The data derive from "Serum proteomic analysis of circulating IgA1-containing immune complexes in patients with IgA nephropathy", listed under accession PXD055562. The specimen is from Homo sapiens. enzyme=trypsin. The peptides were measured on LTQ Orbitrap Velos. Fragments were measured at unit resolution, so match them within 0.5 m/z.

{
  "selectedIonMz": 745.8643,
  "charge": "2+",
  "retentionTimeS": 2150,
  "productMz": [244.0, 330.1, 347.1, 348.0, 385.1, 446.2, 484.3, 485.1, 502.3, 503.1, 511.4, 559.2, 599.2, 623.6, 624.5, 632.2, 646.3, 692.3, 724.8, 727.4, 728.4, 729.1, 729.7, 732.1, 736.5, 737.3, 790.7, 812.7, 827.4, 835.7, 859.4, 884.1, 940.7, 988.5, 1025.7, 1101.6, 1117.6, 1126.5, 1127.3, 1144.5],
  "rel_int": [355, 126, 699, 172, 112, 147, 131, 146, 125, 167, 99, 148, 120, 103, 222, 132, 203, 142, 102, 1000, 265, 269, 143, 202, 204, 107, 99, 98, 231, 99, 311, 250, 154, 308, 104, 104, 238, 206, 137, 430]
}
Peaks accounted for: 446.2 = y4, 988.5 = y9, 1101.6 = y10 +I, 503.1 = b4, 485.1 = b4-H2O
Interpretation: LEM(ox)IAMENPADLK, probability 0.80 or LEMIAM(ox)ENPADLK, probability 0.10
Positional isomers that this scan does not fully resolve.
Source protein: Ubiquitin-protein ligase E3A (UBE3A, Q05086)
Location: 540-552
Measured neutral mass: 1489.714 Da